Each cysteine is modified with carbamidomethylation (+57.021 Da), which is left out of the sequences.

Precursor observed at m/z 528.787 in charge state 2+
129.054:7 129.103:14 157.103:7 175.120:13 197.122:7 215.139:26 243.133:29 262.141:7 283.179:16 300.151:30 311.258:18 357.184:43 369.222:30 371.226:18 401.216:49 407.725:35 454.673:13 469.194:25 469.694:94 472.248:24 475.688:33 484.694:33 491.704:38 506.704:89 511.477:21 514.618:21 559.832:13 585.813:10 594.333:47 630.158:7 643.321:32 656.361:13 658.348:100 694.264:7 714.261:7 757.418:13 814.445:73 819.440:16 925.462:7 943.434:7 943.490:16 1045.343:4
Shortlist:
  LEGVKEPER | 99%
Formula: C45H77N13O16 | Calculated mass: 1055.5611 Da | Cleavages seen: 6 of 8 | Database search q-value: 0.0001 | Protein: Calcium-binding tyrosine phosphorylation-regulated protein (CABYR, A0A5G2R5J1) | Position in protein: 81-89 | Observed mass: 1055.559 Da
Matched peaks: 175.120: y1; 215.139: a2; 243.133: b2; 300.151: b3; 401.216: y3; 407.725: y7++; 472.248: y8++; 656.361: b6; 658.348: y5; 757.418: y6; 814.445: y7; 925.462: y8-H2O; 943.490: y8

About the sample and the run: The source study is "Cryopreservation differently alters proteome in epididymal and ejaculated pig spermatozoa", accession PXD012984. Sample from Sus scrofa domesticus. Sample details: material: spermatozoa. Digest: trypsin. The data come from TripleTOF 5600.